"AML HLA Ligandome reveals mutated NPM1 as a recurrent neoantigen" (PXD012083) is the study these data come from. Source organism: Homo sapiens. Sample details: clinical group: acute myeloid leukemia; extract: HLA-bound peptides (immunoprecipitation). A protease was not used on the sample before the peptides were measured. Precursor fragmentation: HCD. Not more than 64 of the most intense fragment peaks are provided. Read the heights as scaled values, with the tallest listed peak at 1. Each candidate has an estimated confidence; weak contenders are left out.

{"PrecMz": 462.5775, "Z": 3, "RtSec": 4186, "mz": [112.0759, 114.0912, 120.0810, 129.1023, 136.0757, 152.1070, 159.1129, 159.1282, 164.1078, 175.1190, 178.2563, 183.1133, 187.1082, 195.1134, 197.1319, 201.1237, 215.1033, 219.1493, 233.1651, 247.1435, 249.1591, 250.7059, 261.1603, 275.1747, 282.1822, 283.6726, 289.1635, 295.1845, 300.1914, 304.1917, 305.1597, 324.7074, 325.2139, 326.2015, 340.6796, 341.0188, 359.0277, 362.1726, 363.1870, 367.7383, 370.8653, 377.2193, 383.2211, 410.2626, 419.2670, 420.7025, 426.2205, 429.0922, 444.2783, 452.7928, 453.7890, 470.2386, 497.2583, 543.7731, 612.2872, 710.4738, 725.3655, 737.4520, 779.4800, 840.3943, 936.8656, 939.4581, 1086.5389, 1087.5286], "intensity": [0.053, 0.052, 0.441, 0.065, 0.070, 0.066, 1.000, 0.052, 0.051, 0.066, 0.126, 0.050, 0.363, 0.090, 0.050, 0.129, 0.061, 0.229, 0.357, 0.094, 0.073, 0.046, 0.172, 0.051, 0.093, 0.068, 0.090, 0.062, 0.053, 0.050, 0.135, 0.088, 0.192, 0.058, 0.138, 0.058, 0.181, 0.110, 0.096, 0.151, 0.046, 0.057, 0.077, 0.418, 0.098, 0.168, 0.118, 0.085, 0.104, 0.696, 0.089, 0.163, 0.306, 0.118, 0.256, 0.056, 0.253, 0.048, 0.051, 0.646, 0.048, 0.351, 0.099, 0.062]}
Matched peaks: 120.08 -> immonium F, 159.11 -> a2+, 175.12 -> y1+, 187.11 -> b2+, 215.10 -> int VD, 219.15 -> int FV-CO, 233.17 -> int IF-CO, 247.14 -> int FV, 261.16 -> int IF, 282.18 -> b3-H2O+, 289.16 -> y2+, 300.19 -> b3+, 362.17 -> int FVD, 363.19 -> y6++, 420.70 -> y7++, 426.22 -> y3+, 470.24 -> y8++, 497.26 -> y4+, 543.77 -> y9++, 612.29 -> y5+, 725.37 -> y6+, 840.39 -> y7+, 939.46 -> y8+, 1086.54 -> y9+
What it could be:
1. SVIFVDLDAHNR, probability 99%
Monoisotopic mass: 1384.7099 Da
Intensity explained: 58%
From protein: Phosphorylase b kinase regulatory subunit beta (PHKB, Q93100)